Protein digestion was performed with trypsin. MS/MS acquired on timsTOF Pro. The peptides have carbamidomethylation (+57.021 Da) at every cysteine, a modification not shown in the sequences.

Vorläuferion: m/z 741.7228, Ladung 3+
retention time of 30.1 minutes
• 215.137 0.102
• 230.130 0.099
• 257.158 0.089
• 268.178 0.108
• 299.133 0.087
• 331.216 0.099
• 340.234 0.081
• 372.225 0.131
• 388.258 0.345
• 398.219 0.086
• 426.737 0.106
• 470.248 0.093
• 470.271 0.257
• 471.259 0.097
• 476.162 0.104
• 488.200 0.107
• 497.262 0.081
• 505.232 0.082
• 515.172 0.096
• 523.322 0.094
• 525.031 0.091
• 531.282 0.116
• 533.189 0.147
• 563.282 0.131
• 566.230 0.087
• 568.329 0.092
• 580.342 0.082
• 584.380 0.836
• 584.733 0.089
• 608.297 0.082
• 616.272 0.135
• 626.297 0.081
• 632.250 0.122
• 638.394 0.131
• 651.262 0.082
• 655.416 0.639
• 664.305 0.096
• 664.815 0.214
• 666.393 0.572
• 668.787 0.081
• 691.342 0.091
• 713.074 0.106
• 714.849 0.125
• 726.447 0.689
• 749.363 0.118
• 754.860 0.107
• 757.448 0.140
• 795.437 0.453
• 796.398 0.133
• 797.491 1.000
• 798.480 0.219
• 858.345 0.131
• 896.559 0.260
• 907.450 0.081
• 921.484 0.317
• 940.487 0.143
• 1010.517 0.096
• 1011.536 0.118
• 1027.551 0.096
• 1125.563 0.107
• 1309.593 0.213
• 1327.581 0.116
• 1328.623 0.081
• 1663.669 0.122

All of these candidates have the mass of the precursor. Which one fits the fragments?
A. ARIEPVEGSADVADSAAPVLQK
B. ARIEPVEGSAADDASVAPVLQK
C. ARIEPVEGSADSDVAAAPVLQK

Select C (ARIEPVEGSADSDVAAAPVLQK). Matched b and y ions stand at 14 for A, 10 for B and 17 for C.

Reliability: confident, 99%
Annotated peaks:
y3: 388.258
y5: 584.380
y6: 655.416
y7: 726.447
y8: 797.491
y9: 896.559
b4: 470.271
b6: 666.393
b7: 795.437
b7++: 398.219
b8++: 426.737
b9++: 470.248
b10: 1010.517
b11: 1125.563
b11++: 563.282
b13++: 664.305
b15++: 749.363
y6-NH3: 638.394
b9-H2O: 921.484
b10-NH3++: 497.262
b13-H2O: 1309.593